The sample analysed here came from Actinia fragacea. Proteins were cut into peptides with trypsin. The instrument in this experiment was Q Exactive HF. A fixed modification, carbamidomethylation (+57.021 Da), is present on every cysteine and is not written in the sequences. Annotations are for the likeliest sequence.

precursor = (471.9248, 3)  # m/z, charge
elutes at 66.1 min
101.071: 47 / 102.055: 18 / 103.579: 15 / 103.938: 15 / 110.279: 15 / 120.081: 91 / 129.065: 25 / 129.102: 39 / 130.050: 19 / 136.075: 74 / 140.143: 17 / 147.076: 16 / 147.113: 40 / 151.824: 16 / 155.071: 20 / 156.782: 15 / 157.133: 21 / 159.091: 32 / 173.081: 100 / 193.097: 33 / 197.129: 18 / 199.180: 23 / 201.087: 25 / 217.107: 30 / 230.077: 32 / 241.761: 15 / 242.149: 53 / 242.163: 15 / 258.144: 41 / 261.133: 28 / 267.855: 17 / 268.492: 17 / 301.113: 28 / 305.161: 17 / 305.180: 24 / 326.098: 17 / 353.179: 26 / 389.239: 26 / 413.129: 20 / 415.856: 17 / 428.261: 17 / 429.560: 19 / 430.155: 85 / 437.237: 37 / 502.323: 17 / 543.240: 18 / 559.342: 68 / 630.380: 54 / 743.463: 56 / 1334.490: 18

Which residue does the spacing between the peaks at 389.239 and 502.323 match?
It works out to 113.084, which fits leucine or isoleucine (L/I) (residue mass 113.084).

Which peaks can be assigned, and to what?
147.113 [y1] | 389.239 [y3] | 502.323 [y4] | 559.342 [y5] | 630.380 [y6] | 743.463 [y7] | 230.077 [b2] | 301.113 [b3] | 430.155 [b4] | 543.240 [b5] | 129.102 [y1-H2O] | 258.144 [y2-H2O] | 413.129 [b4-NH3] | 242.149 [int. LAG] | 101.071 [Q immonium] | 102.055 [E immonium]

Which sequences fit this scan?
NDAEIQLAGLLEK
Est. probability: 0.99
Other possibilities: none close

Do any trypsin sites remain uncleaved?
Count: 0.